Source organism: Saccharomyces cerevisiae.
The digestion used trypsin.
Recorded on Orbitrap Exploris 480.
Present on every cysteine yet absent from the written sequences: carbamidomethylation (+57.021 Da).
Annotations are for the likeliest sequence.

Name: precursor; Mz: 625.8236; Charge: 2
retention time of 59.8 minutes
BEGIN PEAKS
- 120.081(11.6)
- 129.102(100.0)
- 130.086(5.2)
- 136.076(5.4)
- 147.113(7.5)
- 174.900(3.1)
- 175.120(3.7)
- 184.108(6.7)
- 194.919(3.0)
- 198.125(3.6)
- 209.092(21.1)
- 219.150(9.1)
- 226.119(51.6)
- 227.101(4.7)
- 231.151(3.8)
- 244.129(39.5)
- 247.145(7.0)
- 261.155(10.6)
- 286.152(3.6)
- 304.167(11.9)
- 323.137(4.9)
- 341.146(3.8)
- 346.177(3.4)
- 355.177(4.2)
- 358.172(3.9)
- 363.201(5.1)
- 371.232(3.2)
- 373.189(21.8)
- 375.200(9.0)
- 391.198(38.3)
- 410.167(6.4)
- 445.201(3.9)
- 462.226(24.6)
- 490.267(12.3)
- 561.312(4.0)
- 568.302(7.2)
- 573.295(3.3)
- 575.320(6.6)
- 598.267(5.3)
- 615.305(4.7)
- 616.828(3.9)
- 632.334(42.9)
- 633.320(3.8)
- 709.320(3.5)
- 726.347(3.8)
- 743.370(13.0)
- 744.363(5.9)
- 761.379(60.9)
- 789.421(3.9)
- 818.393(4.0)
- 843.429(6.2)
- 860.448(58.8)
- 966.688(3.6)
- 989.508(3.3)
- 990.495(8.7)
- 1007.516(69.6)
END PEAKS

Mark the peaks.
ion	m/z
y1	147.113
y2	261.155
y3	375.200
y4	462.226
y5	575.320
y6	632.334
y7	761.379
y8	860.448
y9	1007.516
y10²⁺	568.302
b2	244.129
b3	391.198
b4	490.267
b7	789.421
b9	990.495
y1-H2O	129.102
y1-NH3	130.086
y3-NH3	358.172
y4-NH3	445.201
y6-NH3	615.305
y7-H2O	743.370
y7-NH3	744.363
y8-NH3	843.429
y9-H2O	989.508
b2-H2O	226.119
b2-NH3	227.101
b3-H2O	373.189
a3	363.201
precursor-H2O²⁺	616.828
int(FV-CO)	219.150
int(FV)	247.145
imm(F)	120.081

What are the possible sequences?
DKFVEGLSNNK
Certainty: 99%